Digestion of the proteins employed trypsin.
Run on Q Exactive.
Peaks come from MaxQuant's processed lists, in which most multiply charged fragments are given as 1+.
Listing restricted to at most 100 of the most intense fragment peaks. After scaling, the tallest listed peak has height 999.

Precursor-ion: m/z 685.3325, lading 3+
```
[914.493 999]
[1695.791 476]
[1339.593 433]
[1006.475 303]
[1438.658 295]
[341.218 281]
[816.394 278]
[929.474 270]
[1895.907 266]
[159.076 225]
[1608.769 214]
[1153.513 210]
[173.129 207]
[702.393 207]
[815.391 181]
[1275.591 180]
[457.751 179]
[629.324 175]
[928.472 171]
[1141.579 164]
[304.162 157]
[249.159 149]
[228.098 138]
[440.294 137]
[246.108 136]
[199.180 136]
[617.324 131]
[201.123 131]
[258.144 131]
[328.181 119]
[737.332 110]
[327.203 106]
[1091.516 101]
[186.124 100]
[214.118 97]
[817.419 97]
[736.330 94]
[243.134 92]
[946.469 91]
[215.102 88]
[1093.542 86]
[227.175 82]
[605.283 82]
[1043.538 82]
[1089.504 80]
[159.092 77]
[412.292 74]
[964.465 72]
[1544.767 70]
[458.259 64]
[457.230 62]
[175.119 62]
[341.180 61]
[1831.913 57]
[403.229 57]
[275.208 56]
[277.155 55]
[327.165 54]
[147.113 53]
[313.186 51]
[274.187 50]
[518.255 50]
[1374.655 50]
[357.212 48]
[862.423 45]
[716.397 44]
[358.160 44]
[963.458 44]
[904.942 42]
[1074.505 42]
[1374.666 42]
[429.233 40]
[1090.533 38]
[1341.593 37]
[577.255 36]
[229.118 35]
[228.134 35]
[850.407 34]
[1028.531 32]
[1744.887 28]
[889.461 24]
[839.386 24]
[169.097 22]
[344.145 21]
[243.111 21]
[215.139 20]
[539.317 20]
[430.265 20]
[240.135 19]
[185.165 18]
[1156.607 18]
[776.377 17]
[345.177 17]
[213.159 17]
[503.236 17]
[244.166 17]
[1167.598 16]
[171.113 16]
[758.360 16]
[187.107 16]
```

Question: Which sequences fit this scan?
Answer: SASLSGIVWM(+15.99)GSC(+57.02)PSGWKK (0.99)

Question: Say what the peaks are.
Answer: 147.113 y1 | 275.208 y2 | 702.393 y6 | 862.423 y7 | 1006.475 y9 | 1153.513 y10 | 577.255 y10++ | 1339.593 y11 | 1438.658 y12 | 776.377 y13++ | 1608.769 y14 | 1695.791 y15 | 904.942 y16++ | 1895.907 y17 | 159.076 b2 | 246.108 b3 | 1275.591 y11-CH4SO | 1374.666 y12-CH4SO | 1544.767 y14-CH4SO | 1744.887 y16-CH4SO | 1831.913 y17-CH4SO | 228.098 b3-H2O | 341.180 b4-H2O | 240.135 LSG-H2O internal | 258.144 LSG internal | 345.177 SLSG internal | 357.212 SGIV internal | 159.092 immonium W